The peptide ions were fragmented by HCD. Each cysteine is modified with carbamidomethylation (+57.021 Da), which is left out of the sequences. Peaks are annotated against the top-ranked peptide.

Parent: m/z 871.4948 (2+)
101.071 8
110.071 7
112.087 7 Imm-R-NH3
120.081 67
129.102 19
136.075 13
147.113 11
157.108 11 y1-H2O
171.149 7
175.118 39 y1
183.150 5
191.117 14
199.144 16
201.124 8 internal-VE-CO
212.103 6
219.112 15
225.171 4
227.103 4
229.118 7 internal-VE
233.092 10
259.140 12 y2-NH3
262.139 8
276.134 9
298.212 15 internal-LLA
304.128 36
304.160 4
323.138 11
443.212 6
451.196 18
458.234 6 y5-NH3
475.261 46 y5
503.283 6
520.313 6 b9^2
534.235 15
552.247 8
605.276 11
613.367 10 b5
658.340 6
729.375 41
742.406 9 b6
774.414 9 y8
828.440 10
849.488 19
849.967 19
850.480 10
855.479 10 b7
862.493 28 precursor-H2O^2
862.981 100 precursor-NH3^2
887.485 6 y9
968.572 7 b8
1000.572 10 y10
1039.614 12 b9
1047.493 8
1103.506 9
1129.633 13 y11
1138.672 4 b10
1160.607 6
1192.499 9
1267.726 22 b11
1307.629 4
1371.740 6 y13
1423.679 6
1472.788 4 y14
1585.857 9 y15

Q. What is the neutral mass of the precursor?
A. With 1.00728 as the proton mass, (m/z − 1.00728) × 2 = 1740.975 Da.

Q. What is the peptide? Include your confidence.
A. RLTLEELLAVEAGATR (firm, 99%)

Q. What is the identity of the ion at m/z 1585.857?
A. Ion: y15. m/z: 1585.857. Corresponds to the last 15 residues (LTLEELLAVEAGATR), charge 1+.